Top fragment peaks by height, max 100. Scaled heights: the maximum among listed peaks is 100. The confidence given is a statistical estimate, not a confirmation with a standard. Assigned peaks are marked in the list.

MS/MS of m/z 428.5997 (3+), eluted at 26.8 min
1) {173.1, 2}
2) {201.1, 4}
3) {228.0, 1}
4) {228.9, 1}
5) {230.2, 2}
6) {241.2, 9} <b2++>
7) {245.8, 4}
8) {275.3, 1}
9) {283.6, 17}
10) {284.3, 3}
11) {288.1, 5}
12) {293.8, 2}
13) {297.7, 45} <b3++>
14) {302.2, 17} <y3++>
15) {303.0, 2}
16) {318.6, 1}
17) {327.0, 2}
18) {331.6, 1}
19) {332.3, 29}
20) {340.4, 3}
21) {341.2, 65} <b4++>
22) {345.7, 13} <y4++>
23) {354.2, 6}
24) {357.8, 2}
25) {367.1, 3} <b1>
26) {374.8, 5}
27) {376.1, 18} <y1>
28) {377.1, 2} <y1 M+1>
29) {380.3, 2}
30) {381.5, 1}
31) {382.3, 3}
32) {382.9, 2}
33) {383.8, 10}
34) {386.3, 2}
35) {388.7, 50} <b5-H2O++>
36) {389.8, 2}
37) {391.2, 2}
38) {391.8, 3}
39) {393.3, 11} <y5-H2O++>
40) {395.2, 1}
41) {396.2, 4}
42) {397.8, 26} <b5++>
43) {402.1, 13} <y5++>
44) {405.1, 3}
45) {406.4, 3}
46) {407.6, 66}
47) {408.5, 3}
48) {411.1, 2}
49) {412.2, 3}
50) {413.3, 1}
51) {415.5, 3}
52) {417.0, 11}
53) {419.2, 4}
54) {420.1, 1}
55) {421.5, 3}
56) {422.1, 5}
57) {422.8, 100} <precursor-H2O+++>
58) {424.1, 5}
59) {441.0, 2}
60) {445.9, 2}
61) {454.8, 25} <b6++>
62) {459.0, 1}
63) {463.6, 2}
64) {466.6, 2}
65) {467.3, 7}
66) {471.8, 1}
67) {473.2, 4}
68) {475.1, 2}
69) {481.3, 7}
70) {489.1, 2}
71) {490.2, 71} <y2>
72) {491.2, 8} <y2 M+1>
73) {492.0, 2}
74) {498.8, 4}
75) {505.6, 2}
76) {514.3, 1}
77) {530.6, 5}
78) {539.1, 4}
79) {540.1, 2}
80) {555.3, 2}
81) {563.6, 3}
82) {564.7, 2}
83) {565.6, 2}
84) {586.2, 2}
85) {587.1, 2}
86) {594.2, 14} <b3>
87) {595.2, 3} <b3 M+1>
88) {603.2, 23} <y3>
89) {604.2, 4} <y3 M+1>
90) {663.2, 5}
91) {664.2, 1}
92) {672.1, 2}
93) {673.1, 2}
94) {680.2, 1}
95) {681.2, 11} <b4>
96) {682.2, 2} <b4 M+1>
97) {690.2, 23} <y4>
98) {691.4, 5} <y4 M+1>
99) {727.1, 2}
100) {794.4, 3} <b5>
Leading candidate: [TMT6plex]-HNLSLNK[TMT6plex]
Estimated probability: 0.99
Next best: -
Chemical formula: C51[13C]8H100N14[15N]2O15; Precursor error: +0.7 ppm; Intensity explained: 64%; Bonds covered: 6 of 6

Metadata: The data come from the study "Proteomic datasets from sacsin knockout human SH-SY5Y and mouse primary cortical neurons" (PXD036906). In terms of species, the sample is from Mus musculus. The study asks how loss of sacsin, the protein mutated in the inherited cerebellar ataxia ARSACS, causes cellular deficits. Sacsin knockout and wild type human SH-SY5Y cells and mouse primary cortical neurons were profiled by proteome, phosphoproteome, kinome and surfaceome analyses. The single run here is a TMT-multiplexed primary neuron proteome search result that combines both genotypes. The peptides result from digestion with trypsin. Ions fragmented via CID. Fragments were measured at unit resolution, so match them within 0.5 m/z.